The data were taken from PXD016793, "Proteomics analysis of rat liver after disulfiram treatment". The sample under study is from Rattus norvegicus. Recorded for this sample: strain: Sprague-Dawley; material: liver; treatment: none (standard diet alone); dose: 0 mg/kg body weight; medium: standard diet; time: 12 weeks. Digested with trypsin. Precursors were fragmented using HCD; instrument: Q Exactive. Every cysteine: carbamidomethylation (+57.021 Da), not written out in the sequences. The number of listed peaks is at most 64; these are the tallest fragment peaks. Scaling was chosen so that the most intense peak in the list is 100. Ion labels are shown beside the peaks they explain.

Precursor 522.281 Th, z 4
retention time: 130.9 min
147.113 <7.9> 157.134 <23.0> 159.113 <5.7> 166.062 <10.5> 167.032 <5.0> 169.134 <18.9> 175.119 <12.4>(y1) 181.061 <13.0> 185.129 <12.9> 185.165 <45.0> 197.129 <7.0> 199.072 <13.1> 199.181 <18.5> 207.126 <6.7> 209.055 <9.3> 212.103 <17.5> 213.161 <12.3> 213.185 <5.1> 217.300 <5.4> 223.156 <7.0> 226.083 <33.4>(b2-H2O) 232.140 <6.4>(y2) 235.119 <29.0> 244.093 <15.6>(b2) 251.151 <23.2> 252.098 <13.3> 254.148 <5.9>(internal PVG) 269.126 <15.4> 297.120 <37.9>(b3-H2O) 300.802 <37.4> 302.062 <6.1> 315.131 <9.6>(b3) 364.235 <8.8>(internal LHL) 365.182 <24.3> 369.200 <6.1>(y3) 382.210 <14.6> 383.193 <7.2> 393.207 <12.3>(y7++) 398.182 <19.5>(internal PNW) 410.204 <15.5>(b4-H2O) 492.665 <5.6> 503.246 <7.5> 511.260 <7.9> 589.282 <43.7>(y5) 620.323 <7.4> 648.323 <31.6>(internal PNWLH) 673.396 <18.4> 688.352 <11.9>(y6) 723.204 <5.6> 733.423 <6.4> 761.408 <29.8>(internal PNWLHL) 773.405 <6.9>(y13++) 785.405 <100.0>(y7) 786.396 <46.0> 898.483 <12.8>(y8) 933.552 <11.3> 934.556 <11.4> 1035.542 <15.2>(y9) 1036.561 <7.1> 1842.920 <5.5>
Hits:
  ENALLPNWLHLPVGYHGR (99%)
PTMs: none
Formula: C97H144N28O24
Theoretical neutral mass: 2085.0908 Da
Intensity explained: 44%
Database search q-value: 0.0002
From protein: Fumarylacetoacetase (Fah, P25093)
Organism: Rattus norvegicus
Precursor neutral mass: 2085.095 Da
Residues the ladder does not order: E1-N2, P6-L9, G14-Y15